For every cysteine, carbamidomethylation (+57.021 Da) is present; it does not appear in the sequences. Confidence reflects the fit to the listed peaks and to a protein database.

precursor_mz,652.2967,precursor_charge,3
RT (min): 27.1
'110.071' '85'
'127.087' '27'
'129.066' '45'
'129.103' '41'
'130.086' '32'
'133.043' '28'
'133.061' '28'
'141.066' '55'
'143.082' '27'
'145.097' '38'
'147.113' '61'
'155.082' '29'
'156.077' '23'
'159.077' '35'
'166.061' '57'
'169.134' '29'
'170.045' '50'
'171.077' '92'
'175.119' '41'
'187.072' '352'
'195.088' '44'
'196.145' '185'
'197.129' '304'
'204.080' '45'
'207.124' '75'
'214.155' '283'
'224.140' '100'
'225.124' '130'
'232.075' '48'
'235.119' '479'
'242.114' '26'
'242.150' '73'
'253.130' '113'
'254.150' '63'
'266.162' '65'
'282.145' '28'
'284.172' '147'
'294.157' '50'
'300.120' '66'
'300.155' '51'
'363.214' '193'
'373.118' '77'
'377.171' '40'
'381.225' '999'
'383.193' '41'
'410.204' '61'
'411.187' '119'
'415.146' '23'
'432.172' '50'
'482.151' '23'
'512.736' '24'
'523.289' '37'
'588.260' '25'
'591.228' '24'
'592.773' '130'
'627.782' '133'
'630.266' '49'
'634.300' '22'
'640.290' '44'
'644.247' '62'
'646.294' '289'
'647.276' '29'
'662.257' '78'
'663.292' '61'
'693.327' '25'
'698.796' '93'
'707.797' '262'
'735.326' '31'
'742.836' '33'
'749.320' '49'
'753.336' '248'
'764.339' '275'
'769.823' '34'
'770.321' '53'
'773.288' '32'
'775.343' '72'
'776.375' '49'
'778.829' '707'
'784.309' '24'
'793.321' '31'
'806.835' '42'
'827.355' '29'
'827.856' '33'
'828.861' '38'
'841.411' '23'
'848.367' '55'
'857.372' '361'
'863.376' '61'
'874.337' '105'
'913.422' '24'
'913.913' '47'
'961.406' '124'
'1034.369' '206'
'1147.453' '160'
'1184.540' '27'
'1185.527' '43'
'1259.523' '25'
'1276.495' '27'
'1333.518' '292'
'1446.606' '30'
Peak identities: {"147.11": "y1", "284.17": "y2", "381.23": "y3", "753.34": "y6", "377.17": "y6^2", "512.74": "y8^2", "627.78": "y10^2", "707.80": "y11^2", "764.34": "y12^2", "828.86": "y13^2", "857.37": "y14^2", "913.91": "y15^2", "242.15": "b2", "129.10": "y1-H2O", "130.09": "y1-NH3", "266.16": "y2-H2O", "363.21": "y3-H2O", "735.33": "y6-H2O", "698.80": "y11-H2O^2", "848.37": "y14-H2O^2", "224.14": "b2-H2O", "225.12": "b2-NH3", "282.15": "b3-NH3", "410.20": "b4-H2O", "411.19": "b4-NH3", "523.29": "b5-H2O", "1184.54": "b10-H2O", "1185.53": "b10-NH3", "592.77": "b10-H2O^2", "778.83": "b13-H2O^2", "827.36": "b14-H2O^2", "214.16": "a2", "646.29": "parent-H2O^3", "159.08": "int GE-CO", "187.07": "int GE", "207.12": "int PH-CO", "235.12": "int PH", "300.16": "int LGE", "373.12": "int DPC", "110.07": "imm(H)", "133.04": "imm(C(cam))", "827.86": "b14-H2O^2 isotope"}
Candidates:
1. QLGELCTERDPCDPHK [0.99]
Modified residues: only the fixed ones
Matched intensity: 64%
Cleavages seen: 11 of 15
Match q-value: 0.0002
Order taken from the database: T7-E8, R9-D10, P11-D13

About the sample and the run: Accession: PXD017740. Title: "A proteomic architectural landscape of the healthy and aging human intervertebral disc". In terms of species, the sample is from Homo sapiens. Conditions of this sample: material: intervertebral disc; extract: 4M guanidine hydrochloride extract, tryptic peptides; fraction: high pH reversed-phase fraction 2. The peptides result from digestion with trypsin. Precursors were fragmented using HCD; instrument: Orbitrap Fusion Lumos.